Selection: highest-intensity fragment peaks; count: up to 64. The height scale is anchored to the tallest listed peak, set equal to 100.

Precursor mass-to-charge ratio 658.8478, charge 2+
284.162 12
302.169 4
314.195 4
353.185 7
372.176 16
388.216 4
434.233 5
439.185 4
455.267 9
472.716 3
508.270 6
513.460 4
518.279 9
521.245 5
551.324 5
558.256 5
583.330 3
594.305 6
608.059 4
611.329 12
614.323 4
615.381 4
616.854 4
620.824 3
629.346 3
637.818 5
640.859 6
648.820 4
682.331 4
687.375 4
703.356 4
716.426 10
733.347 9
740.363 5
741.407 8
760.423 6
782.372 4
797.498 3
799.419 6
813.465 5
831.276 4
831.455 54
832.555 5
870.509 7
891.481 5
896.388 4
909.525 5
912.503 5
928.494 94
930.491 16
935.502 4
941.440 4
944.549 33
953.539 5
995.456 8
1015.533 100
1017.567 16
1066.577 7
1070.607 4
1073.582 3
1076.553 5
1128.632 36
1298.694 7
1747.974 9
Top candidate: TSLSPAEILEEK
Assignment confidence: 0.99
Modifications: none; Chemical formula: C57H97N13O22; Theoretical neutral mass: 1315.6871 Da; Mass error: -4.6 ppm; Matched intensity: 52%; Bond coverage: 7 of 11; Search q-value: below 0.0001; Protein's organism: Homo sapiens; Neutral mass: 1315.681 Da
Explained peaks: y9 (1015.53); y8 (928.49); y7 (831.46); y10 (1128.63); int. LEE (372.18); b3-H2O (284.16); y4 (518.28); b8 (799.42); y6 (760.42); y9²⁺ (508.27); b9 (912.50); b3 (302.17)

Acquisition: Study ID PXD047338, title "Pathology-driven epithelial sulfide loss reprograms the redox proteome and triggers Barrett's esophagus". Sample source (organism): Homo sapiens. Recorded for this sample: material: esophageal biopsy. The sample was digested using trypsin. The instrument in this experiment was timsTOF Pro 2.